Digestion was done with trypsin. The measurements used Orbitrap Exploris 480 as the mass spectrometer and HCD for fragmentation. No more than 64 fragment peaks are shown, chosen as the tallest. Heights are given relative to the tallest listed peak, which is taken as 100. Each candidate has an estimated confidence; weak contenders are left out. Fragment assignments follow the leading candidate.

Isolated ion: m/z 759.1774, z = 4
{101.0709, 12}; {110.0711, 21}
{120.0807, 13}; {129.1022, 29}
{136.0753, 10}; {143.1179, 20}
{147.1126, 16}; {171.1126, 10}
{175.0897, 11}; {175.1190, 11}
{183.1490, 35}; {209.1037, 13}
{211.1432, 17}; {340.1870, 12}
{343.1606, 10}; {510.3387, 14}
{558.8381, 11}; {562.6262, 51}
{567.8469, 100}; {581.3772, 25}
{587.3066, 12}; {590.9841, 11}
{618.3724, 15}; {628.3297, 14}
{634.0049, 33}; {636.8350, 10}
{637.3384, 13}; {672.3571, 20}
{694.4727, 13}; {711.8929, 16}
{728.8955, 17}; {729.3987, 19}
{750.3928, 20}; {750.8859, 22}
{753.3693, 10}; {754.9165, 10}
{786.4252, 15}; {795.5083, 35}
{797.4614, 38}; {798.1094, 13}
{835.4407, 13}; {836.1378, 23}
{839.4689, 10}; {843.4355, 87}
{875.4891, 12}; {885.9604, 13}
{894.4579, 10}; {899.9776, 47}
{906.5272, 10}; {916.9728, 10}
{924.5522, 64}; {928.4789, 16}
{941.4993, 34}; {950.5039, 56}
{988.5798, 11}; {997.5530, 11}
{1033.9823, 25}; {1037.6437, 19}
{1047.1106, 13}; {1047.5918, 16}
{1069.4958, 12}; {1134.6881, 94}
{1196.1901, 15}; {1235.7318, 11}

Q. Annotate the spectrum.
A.
m/z 147.11: y1
m/z 510.34: y4
m/z 581.38: y5
m/z 795.51: y7
m/z 924.55: y8
m/z 1037.64: y9
m/z 1134.69: y10
m/z 567.85: y10(2+)
m/z 1235.73: y11
m/z 618.37: y11(2+)
m/z 587.31: b10(2+)
m/z 636.84: b11(2+)
m/z 672.36: b12(2+)
m/z 728.90: b13(2+)
m/z 843.44: b15(2+)
m/z 562.63: b15(3+)
m/z 899.98: b16(2+)
m/z 950.50: b17(2+)
m/z 634.00: b17(3+)
m/z 129.10: y1-H2O
m/z 558.84: y10-H2O(2+)
m/z 628.33: b11-NH3(2+)
m/z 941.50: b17-H2O(2+)
m/z 175.09: a2
m/z 754.92: precursor-NH3(4+)
m/z 143.12: internal VA-CO
m/z 171.11: internal VA
m/z 183.15: internal PI-CO
m/z 209.10: internal AH
m/z 211.14: internal PI
m/z 340.19: internal PIE
m/z 343.16: internal IND
m/z 110.07: immonium H
m/z 637.34: b11(2+) iso1
m/z 729.40: b13(2+) iso1

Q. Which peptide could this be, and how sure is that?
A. {"AMSKEERNKVVAINDLTPIETIAHLLK": "99%"}

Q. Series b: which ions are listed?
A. b10, b11, b12, b13, b15, b16 and b17.